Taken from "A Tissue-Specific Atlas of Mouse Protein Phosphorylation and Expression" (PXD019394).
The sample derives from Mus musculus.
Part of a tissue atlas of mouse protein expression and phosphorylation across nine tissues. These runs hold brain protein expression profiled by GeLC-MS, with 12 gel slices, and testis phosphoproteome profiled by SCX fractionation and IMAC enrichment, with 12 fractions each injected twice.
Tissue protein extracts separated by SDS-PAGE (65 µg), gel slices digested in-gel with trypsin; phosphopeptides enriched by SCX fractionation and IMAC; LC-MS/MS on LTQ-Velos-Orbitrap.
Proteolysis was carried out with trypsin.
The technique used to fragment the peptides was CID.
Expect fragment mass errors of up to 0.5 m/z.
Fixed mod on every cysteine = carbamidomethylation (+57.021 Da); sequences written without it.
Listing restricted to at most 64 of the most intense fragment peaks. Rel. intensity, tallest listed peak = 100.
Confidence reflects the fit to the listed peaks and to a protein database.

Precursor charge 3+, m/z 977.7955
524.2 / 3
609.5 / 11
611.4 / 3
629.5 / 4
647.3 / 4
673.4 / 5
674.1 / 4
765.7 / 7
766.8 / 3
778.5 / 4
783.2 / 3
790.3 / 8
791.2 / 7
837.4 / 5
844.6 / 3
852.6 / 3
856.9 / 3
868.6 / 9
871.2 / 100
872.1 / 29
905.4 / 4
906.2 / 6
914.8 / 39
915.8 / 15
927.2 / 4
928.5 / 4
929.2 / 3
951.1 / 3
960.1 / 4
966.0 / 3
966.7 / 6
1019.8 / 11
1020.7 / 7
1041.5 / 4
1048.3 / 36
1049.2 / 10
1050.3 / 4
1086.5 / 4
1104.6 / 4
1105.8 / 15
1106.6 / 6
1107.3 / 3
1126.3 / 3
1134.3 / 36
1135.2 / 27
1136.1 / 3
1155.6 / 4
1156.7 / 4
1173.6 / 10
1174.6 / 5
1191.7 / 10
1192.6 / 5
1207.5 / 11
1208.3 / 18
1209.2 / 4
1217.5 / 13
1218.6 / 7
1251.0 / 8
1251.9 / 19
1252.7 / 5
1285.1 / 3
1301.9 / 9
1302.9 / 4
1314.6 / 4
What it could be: {"ESLTSFGN(+0.98)GPLSPGGPSKPGGGGGGPGSSSTSR": "95%"}
Formula: C121H191N37O48
Mass error: +0.2 ppm
Bonds covered: 11 of 32
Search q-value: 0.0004
From protein: Inositol 1,4,5-trisphosphate-gated calcium channel ITPR1 (Itpr1, P11881)
Protein's organism: Mus musculus
Observed mass: 2930.365 Da
Peak assignments: y15 = 1217.5; y15++ = 609.5; y21++ = 871.2; y22++ = 914.8; y24++ = 1019.8; y25++ = 1048.3; y26++ = 1105.8; y27++ = 1134.3; y28++ = 1207.5; y29++ = 1251.0; y30++ = 1301.9; b8 = 837.4; b11 = 1104.6; b12 = 1191.7; b30++ = 1285.1; b6-H2O = 647.3; b11-H2O = 1086.5; b12-H2O = 1173.6; b12 isotope = 1192.6; y15 isotope = 1218.6